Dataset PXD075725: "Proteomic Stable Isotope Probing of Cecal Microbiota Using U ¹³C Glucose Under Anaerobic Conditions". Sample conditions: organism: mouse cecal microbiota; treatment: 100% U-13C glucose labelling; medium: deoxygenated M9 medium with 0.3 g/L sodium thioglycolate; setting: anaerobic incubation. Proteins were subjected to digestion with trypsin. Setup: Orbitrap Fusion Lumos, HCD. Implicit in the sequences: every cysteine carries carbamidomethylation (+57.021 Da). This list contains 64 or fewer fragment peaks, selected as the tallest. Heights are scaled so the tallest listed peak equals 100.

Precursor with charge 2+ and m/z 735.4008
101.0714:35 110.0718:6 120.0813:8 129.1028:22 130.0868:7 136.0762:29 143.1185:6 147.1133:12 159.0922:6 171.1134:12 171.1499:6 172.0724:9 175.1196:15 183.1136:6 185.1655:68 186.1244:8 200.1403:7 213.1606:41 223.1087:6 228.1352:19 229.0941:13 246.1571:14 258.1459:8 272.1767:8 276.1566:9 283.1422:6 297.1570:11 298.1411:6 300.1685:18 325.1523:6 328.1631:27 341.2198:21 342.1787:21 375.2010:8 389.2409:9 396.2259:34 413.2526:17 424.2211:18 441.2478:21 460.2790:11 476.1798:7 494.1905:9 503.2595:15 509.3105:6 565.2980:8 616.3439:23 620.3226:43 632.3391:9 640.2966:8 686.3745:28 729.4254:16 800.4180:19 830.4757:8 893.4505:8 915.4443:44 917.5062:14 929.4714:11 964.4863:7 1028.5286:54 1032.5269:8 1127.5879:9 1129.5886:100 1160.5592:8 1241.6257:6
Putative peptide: LVQPDSTIINE(me)AR (0.75)
Neutral mass: 1468.787 Da
Assigned peaks:
* 101.0714 = Imm-Q
* 175.1196 = y1
* 185.1655 = a2
* 213.1606 = b2
* 246.1571 = y2
* 341.2198 = b3
* 503.2595 = y4
* 565.2980 = y10++
* 616.3439 = y5
* 620.3226 = y11-H2O++
* 729.4254 = y6
* 830.4757 = y7
* 917.5062 = y8
* 1032.5269 = y9
* 1129.5886 = y10